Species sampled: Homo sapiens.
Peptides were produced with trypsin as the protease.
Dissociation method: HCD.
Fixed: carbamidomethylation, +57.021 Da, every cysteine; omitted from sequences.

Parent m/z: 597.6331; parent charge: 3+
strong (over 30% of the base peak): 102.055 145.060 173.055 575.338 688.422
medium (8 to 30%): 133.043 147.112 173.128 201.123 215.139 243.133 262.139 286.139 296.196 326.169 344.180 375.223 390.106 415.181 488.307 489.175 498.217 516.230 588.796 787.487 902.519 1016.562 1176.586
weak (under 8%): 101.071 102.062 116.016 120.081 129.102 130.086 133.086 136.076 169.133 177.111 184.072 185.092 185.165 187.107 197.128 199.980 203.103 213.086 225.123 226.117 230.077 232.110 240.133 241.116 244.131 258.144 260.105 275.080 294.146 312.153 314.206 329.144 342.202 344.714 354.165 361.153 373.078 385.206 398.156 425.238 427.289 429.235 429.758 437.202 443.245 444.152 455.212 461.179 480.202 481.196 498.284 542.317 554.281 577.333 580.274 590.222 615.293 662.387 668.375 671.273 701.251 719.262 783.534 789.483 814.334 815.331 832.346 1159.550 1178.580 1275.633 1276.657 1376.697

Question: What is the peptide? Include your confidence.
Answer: (carb)-ELETVCNDVLSLLDK [almost certain]

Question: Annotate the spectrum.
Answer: 102.06 is immonium E | 129.10 is y1-18 | 130.09 is y1-17 | 133.04 is immonium C(cam) | 145.06 is a1 | 147.11 is y1 | 173.06 is b1 | 173.13 is internal TV-28 | 201.12 is internal TV | 215.14 is internal LE-28 | 225.12 is internal LE-18 | 230.08 is internal ND | 232.11 is internal VC-28 | 243.13 is internal LE | 244.13 is y2-18 | 258.14 is a2 | 260.11 is internal VC | 262.14 is y2 | 275.08 is internal CN | 286.14 is b2 | 296.20 is internal LSL-18 | 314.21 is internal LSL | 326.17 is internal LET-18 | 329.14 is internal NDV | 342.20 is internal LLD | 344.18 is internal LET | 344.71 is y6^2+ | 361.15 is internal TVC | 375.22 is y3 | 390.11 is internal CND | 415.18 is b3 | 427.29 is internal LSLL | 429.24 is internal SLLD | 443.25 is y8-17^2+ | 488.31 is y4 | 489.18 is internal VCND | 498.22 is b4-18 | 516.23 is b4 | 575.34 is y5 | 588.80 is y10^2+ | 615.29 is b5 | 688.42 is y6 | 787.49 is y7 | 902.52 is y8 | 1016.56 is y9 | 1176.59 is y10 | 1376.70 is y12

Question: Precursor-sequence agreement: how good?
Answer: m/z (calc) = 597.6329; error = +0.4 ppm.

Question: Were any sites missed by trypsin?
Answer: It has none.

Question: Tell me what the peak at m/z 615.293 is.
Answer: For m/z 615.293, the assignment is b5: the first 5 residues (ELETV), charge 1+.